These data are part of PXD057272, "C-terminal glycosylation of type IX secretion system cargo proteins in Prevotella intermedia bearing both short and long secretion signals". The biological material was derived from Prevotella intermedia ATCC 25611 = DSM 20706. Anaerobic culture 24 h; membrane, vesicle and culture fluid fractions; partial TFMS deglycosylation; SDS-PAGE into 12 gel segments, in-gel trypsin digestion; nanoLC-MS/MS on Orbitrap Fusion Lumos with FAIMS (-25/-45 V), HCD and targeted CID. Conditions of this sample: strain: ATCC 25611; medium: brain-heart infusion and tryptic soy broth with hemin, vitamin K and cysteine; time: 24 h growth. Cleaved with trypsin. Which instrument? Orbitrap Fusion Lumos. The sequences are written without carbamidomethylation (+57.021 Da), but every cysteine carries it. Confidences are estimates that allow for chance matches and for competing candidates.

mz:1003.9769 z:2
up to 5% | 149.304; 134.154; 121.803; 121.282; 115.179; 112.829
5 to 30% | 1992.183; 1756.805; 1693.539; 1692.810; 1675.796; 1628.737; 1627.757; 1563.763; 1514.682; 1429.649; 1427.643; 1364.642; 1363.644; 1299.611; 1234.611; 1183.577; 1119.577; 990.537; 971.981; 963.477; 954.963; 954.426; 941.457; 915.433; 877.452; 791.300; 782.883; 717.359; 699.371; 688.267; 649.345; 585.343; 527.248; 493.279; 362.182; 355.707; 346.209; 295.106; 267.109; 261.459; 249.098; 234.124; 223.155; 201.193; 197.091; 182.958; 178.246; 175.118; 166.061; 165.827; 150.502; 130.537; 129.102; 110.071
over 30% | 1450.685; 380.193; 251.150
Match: LHELSEDELYEQAM(ox)KR [near certain, 99%]
Mods: oxidation on M14; Formula: C85H135N23O31S; Monoisotopic mass: 2005.9415 Da; Mass error: -1.1 ppm; Matched intensity: 66%; Cleavages seen: 8 of 15; From protein: Imidazolonepropionase (hutI, A0A2D3L8A2); Location: 118-133; Organism: Prevotella intermedia; Precursor neutral mass: 2005.939 Da; Residues whose order the peaks leave open: L1-H2, E6-D7, E8-L9, Y10-E11, Q12-K15
Identified fragments: 110.071: immonium H, 175.118: y1, 223.155: a2, 249.098: int(HE-H2O), 251.150: b2, 267.109: int(HE), 362.182: b3-H2O, 380.193: b3, 493.279: b4, 585.343: y5-CH4SO, 649.345: y5, 877.452: y7-CH4SO, 941.457: y7, 971.981: p-CH4SO++, 990.537: y8-CH4SO, 1119.577: y9-CH4SO, 1183.577: y9, 1234.611: y10-CH4SO, 1363.644: y11-CH4SO, 1364.642: y11-CH4SO 13C, 1427.643: y11, 1450.685: y12-CH4SO, 1514.682: y12, 1563.763: y13-CH4SO, 1627.757: y13, 1692.810: y14-CH4SO, 1756.805: y14